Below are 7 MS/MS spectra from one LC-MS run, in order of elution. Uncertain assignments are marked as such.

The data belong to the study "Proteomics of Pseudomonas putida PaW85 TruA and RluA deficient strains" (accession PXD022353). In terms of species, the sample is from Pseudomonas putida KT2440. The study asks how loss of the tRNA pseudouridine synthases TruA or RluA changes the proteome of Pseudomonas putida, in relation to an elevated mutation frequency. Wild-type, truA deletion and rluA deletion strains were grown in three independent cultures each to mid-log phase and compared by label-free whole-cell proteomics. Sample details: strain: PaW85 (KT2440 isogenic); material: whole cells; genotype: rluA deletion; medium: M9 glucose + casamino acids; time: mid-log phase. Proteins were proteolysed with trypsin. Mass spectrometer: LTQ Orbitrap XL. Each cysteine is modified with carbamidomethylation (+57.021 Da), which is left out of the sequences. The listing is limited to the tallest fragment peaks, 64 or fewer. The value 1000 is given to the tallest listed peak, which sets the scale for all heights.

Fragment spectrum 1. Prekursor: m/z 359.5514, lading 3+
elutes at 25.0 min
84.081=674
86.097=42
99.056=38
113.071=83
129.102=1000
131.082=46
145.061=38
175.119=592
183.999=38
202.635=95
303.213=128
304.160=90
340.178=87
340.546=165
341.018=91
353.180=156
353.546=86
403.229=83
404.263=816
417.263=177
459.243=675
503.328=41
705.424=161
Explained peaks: y3 = 404.263 | imm K-NH3 = 84.081 | y1 = 175.119 | y7++ = 417.263 | y9+++ = 340.546 | y6 = 705.424 | y2 = 303.213 | y3++ = 202.635 | precursor-H2O+++ = 353.546 | y4 = 503.328 | b2 = 145.061
Shortlist:
#1 GSVKTTVTKR, probability 99%
Molecular formula: C45H85N15O15 | Theoretical neutral mass: 1075.6350 Da | Precursor error: -2.4 ppm | Protein's organism: Pseudomonas putida | Neutral mass: 1075.632 Da

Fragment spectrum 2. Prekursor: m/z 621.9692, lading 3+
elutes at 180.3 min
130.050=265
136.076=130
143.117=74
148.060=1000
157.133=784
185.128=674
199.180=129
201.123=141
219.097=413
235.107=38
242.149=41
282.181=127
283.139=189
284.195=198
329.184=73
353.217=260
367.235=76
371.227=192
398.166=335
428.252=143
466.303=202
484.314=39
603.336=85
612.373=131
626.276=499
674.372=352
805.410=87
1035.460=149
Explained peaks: y1 = 148.060 | a2 = 157.133 | b2 = 185.128 | int. PGQDLD = 626.276 | y2 = 219.097 | int. PGQD = 398.166 | y1-H2O = 130.050 | b4-H2O = 353.217 | b5-H2O = 466.303 | b3 = 284.195 | b4 = 371.227 | int. QPG = 283.139 | int. VSLQ = 428.252 | int. SL = 201.123 | b6 = 612.373 | int. LQ = 242.149 | b5 = 484.314 | int. FS = 235.107
Shortlist:
#1 AIVSLQPGQDLDFSSSAE, probability 85%
Molecular formula: C80H126N20O31 | Theoretical neutral mass: 1862.8898 Da | Precursor error: -2.2 ppm | Protein's organism: Pseudomonas putida | Neutral mass: 1862.886 Da

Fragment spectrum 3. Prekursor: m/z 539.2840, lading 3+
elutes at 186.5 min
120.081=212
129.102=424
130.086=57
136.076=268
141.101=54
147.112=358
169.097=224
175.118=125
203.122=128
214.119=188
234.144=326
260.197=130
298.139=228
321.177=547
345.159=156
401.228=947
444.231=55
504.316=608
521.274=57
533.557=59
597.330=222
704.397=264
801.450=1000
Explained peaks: y7 = 801.450 | y7++ = 401.228 | y4 = 504.316 | y1-H2O = 129.102 | y1 = 147.112 | y6 = 704.397 | int. PAE = 298.139 | int. PA = 169.097 | imm F = 120.081 | int. VN = 214.119 | b3 = 345.159 | y2 = 260.197 | a2 = 203.122 | y1-NH3 = 130.086 | b4 = 444.231 | int. PA-CO = 141.101
Shortlist:
#1 MVNVEELPAEPFLK, probability 99%
Molecular formula: C74H118N16O22S | Theoretical neutral mass: 1614.8327 Da | Precursor error: -1.6 ppm | Protein's organism: Pseudomonas putida | Neutral mass: 1614.830 Da

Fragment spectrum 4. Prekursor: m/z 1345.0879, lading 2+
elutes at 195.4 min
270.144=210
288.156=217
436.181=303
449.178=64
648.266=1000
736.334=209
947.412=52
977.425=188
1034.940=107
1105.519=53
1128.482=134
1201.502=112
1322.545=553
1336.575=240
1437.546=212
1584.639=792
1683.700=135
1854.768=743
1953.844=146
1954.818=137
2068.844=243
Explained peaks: y5 = 648.266 | y13 = 1584.639 | y16 = 1854.768 | y11 = 1322.545 | y3 = 436.181 | y18 = 2068.844 | precursor-NH3++ = 1336.575 | b3 = 288.156 | y12 = 1437.546 | b3-H2O = 270.144 | b6 = 736.334 | y17++ = 977.425 | y17 = 1953.844 | y14 = 1683.700 | y20++ = 1201.502 | y18++ = 1034.940 | int. FWD = 449.178 | b10 = 1105.519 | y8 = 947.412
Shortlist:
#1 TSVFWDVGNVFDTNCGNKPDCEK, probability 99%
Molecular formula: C115H169N31O40S2 | Theoretical neutral mass: 2688.1585 Da | Precursor error: +1.0 ppm | Neutral mass: 2688.161 Da

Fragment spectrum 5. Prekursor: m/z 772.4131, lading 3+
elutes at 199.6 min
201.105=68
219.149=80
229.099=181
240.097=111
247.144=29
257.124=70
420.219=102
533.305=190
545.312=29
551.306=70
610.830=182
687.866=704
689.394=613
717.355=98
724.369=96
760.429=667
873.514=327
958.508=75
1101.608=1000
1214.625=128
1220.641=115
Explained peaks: y11 = 1101.608 | y8 = 760.429 | y7 = 689.394 | y9 = 873.514 | y5 = 533.305 | int. PM = 229.099 | b11 = 1214.625 | y4 = 420.219 | b7 = 717.355 | a2 = 219.149 | b9 = 958.508 | int. QQ = 257.124 | y11++ = 551.306 | int. PM-CO = 201.105 | b5 = 545.312 | b2 = 247.144
Shortlist:
#1 FVGQLGDLQQQPMIAGVITGSR, probability 90%
Molecular formula: C101H167N29O31S | Theoretical neutral mass: 2314.2104 Da | Precursor error: +3.1 ppm | Protein's organism: Pseudomonas putida | Neutral mass: 2314.217 Da

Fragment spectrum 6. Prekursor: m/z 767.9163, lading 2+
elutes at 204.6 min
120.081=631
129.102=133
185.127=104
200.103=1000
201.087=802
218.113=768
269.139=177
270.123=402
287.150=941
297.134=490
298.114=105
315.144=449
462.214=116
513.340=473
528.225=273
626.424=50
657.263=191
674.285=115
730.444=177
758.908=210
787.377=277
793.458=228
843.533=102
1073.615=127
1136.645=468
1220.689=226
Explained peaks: y2-H2O = 200.103 | a2 = 287.150 | y2-NH3 = 201.087 | y2 = 218.113 | imm F = 120.081 | b2-H2O = 297.134 | b2 = 315.144 | b6-H2O = 787.377 | y11 = 1220.689 | precursor-H2O++ = 758.908 | y7 = 730.444 | y10 = 1073.615 | b3 = 462.214 | b5-H2O = 674.285 | b2-NH3 = 298.114 | y8 = 843.533
Shortlist:
#1 QWFTEIKITGIQA, probability 90%
Molecular formula: C72H111N17O20 | Theoretical neutral mass: 1533.8191 Da | Precursor error: -0.7 ppm | Protein's organism: Pseudomonas putida | Neutral mass: 1533.818 Da

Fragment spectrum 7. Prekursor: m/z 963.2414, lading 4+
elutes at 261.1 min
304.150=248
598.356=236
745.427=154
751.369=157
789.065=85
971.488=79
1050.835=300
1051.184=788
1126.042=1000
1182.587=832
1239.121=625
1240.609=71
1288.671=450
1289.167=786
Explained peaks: b22++ = 1126.042 | b23++ = 1182.587 | b25++ M+1 = 1289.167 | b24++ = 1239.121 | b25++ = 1288.671 | b30+++ = 1050.835 | y3 = 304.150 | b6 = 598.356 | b7 = 745.427
Shortlist:
#1 VGDKVVFGPYSGSNTVKVDGEDLLVMAENEILAVVEG, probability 60%
Neutral mass: 3848.936 Da